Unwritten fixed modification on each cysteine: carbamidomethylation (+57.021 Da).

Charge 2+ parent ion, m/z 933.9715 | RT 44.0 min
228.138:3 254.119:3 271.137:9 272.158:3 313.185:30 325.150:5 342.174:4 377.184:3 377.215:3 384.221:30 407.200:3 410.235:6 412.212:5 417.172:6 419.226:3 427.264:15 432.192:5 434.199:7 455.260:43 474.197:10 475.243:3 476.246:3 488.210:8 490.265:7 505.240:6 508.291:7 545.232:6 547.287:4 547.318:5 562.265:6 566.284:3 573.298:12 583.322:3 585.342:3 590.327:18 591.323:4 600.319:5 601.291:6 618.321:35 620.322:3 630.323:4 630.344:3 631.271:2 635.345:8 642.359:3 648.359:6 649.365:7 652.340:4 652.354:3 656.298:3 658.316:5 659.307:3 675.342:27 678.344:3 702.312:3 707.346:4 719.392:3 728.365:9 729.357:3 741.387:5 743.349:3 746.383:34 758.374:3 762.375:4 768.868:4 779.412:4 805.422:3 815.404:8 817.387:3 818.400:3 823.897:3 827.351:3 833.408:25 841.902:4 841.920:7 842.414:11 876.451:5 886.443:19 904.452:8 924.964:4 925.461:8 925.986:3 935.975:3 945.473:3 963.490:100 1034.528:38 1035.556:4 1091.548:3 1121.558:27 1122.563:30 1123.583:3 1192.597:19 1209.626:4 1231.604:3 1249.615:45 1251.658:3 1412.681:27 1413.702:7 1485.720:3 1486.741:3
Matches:
#1 ALQAAYGASAPSMTSATLR: 99%
Chemical formula: C79H131N23O27S
Calculated monoisotopic mass: 1865.9305 Da
Error: -1.1 ppm
Protein: Aldo-keto reductase family 7 member A3 (AKR7A3, O95154)
Protein positions: 251-269
Identified fragments: y9 (963.49), y13 (1249.62), b5 (455.26), y10 (1034.53), b6 (618.32), b8 (746.38), b3 (313.19), b4 (384.22), y11 M+1 (1122.56), y11 (1121.56), b7 (675.34), y14 (1412.68), b9 (833.41), y12 (1192.60), b10-18 (886.44), a6 (590.33), a5 (427.26), y17^2 M+1 (842.41), b8-18 (728.37), int QAA (271.14), b9-18 (815.40), precursor-17^2 (925.46), b10 (904.45), int QAAY (434.20), y17^2 (841.92), b6-17 (601.29), y6 (648.36), y5 (547.32), b7-17 (658.32), a10 (876.45), b6-18 (600.32), y7-17 (762.38), y16-18^2 (768.87), precursor-18^2 (924.96), y7 (779.41), b8-17 (729.36), y9-18 (945.47), y13-18 (1231.60), a9 (805.42)

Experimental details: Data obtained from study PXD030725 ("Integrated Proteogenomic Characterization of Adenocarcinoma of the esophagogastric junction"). Species: Homo sapiens. Experimental condition: material: esophagogastric junction tissue. Peptides were produced with trypsin as the protease. Acquisition instrument: autoflex.